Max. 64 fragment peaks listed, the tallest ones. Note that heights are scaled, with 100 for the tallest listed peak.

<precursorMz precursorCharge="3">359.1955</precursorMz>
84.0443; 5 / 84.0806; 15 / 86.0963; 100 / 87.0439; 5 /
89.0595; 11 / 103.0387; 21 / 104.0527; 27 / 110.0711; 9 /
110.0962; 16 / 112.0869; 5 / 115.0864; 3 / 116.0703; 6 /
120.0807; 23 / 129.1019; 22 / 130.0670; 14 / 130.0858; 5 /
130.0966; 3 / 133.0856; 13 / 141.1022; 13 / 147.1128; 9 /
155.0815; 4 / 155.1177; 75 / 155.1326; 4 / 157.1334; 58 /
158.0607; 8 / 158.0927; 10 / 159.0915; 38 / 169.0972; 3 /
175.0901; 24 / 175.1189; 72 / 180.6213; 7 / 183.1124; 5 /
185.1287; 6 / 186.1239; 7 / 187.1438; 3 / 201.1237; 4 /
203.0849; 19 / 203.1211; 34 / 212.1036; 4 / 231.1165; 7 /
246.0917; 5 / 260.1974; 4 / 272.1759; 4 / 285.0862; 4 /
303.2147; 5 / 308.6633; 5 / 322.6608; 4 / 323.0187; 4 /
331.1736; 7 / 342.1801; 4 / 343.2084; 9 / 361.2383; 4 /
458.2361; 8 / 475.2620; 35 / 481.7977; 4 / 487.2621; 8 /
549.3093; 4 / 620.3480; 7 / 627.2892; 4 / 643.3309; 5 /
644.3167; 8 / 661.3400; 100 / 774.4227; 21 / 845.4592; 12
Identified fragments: imm K-17 = 84.0806; imm L/I = 86.0963; imm M = 104.0527; imm R-17 = 112.0869; internal-AI-28 = 157.1334; y1-17 = 158.0927; imm W = 159.0915; internal-MA-28 = 175.0901; y1 = 175.1189; y3^2 = 180.6213; internal-AI = 185.1287; internal-GK = 186.1239; internal-MA = 203.0849; a2 = 203.1211; b2 = 231.1165; y2 = 303.2147; y5-17^2 = 322.6608; y5^2 = 331.1736; y3-17 = 343.2084; y4-17 = 458.2361; y4 = 475.2620; y5-18 = 643.3309; y5-17 = 644.3167; y5 = 661.3400; y6 = 774.4227; y7 = 845.4592
Best match: VMAIWDGKR, probability 99%
PTMs: none
Intensity explained: 65%
Bond coverage: 7 of 8
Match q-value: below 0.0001
Protein: Alanine--tRNA ligase (TGME49_219540, S8EMZ1)
Observed mass: 1074.565 Da

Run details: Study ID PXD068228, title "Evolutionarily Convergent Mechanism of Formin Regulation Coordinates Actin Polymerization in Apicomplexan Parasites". The analysed material came from Toxoplasma gondii ME49. Sample conditions: strain: ME49; extract: in-gel tryptic digest. Proteins were proteolysed with trypsin. Recorded on Orbitrap Eclipse.